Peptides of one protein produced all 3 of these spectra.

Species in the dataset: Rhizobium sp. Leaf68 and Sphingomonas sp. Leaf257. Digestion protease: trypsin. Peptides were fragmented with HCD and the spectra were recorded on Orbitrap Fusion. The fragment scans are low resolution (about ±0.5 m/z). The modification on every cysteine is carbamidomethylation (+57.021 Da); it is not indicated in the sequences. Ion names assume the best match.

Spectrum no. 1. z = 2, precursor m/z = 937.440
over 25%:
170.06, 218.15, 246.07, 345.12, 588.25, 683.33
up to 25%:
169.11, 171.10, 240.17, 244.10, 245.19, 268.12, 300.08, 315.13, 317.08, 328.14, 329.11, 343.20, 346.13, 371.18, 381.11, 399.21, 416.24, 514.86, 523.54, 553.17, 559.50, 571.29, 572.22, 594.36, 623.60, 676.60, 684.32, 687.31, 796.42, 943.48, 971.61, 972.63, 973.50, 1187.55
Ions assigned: y6 = 683.33, y7 = 796.42, y8 = 943.48, y10 = 1187.55, y10(2+) = 594.36, b2 = 246.07, b3 = 345.12, b4 = 416.24, b6 = 588.25, b7 = 687.31, b3-NH3 = 328.14, b4-NH3 = 399.21, b6-NH3 = 571.29, a2 = 218.15, a3 = 317.08, y6 isotope = 684.32
What it could be:
1) NMVAGDVPFFLGCGAYR | almost certain

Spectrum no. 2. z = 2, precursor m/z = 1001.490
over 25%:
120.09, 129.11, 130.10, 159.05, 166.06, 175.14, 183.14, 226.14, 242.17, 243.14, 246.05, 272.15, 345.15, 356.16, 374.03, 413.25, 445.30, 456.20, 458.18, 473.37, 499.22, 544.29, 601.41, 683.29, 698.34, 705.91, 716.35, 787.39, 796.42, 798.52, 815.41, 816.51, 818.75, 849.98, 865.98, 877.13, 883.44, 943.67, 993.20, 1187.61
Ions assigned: y1 = 175.14, y6 = 683.29, y7 = 796.42, y10 = 1187.61, b2 = 243.14, b4 = 473.37, b5 = 544.29, b6 = 601.41, b7 = 716.35, b8 = 815.41, b2-NH3 = 226.14, b3-H2O = 356.16, b4-NH3 = 456.20, b7-H2O = 698.34, a4 = 445.30, a8 = 787.39, immonium F = 120.09, b8 isotope = 816.51
What it could be:
1) KNMVAGDVPFFLGCGAYR | almost certain

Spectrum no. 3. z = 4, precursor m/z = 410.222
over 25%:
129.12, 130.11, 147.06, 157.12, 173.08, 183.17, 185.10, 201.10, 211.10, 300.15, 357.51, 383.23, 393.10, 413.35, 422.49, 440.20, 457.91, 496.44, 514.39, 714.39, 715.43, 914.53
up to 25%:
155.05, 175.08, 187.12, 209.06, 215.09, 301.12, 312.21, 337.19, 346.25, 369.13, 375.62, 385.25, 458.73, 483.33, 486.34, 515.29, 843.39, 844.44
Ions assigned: y1 = 147.06, y3 = 346.25, y4 = 483.33, y6 = 714.39, y7 = 843.39, y7(2+) = 422.49, y8 = 914.53, y8(2+) = 457.91, y10(3+) = 375.62, b2 = 185.10, b3 = 300.15, b4 = 413.35, y1-H2O = 129.12, a2 = 157.12, a4 = 385.25, a5 = 486.34, b5 or y9(2+) = 514.39
What it could be:
1) IADLTPLAEACHAKK | almost certain

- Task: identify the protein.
  Probable glycine dehydrogenase (decarboxylating) subunit 1 (gcvPA, A0ABU5LTW5, Sphingomonas sanguinis).

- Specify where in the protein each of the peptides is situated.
  KNMVAGDVPFFLGCGAYR (62-79), NMVAGDVPFFLGCGAYR (63-79), IADLTPLAEACHAKK (220-234).

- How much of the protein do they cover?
  33 of 452 residues, which is 7%.